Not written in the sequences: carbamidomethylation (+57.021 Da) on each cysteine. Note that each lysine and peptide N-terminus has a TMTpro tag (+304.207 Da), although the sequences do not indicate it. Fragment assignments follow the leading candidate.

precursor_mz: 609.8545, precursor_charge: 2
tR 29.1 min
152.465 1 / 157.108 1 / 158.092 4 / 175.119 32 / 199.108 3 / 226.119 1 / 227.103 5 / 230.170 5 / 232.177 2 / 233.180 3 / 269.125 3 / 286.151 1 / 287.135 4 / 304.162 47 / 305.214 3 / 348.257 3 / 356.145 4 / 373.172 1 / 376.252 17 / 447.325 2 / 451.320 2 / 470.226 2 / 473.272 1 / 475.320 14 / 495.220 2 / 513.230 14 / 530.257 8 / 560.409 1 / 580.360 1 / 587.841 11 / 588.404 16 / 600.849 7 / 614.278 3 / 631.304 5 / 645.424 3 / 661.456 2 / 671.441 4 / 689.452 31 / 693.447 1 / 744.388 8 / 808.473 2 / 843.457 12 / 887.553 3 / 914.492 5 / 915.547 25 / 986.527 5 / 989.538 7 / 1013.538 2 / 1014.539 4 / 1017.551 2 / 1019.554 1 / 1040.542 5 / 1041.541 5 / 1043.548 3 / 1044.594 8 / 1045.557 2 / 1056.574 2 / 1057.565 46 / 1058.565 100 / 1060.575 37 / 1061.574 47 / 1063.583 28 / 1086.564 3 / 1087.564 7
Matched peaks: 175.119 (y1+ +R), 304.162 (y2+ +E), 530.257 (y4+ +PE), 631.304 (y5+ +T), 744.388 (y6+ +L), 843.457 (y7+ +V), 376.252 (b1+ +A), 475.320 (b2+ +V), 588.404 (b3+ +L), 689.452 (b4+ +T), 915.547 (b6+ +PE), 1044.594 (b7+ +E), 157.108 (y1-H2O+), 158.092 (y1-NH3+), 286.151 (y2-H2O+), 287.135 (y2-NH3+), 513.230 (y4-NH3+), 614.278 (y5-NH3+), 671.441 (b4-H2O+), 348.257 (a1+), 447.325 (a2+), 560.409 (a3+), 661.456 (a4+), 887.553 (a6+), 600.849 (precursor-H2O++), 199.108 (internal TP), 227.103 (internal PE), 356.145 (internal PEE), 305.214 (cleaved tag)
Likeliest peptide: AVLTPEER, 99%
Modified residues: only the fixed ones; Elemental formula: C47[13C]7H92N12[15N]2O17; Theoretical neutral mass: 1217.6940 Da; Matched intensity: 45%; Backbone bonds with an ion: 6 of 7; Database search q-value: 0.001; Protein match: EPM2A-interacting protein 1 (Epm2aip1, Q8VEH5); Taxon: Mus musculus; Specificity: one end was not made by the enzyme; Order not shown by the fragments: P5-E6

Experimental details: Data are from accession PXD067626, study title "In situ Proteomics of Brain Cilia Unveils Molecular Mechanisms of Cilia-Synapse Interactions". The sample analysed here came from Mus musculus. Conditions of this sample: extract: streptavidin-enriched biotinylated proteins; fraction: fraction 3. Proteins were proteolysed with trypsin. How were the ions fragmented? By HCD.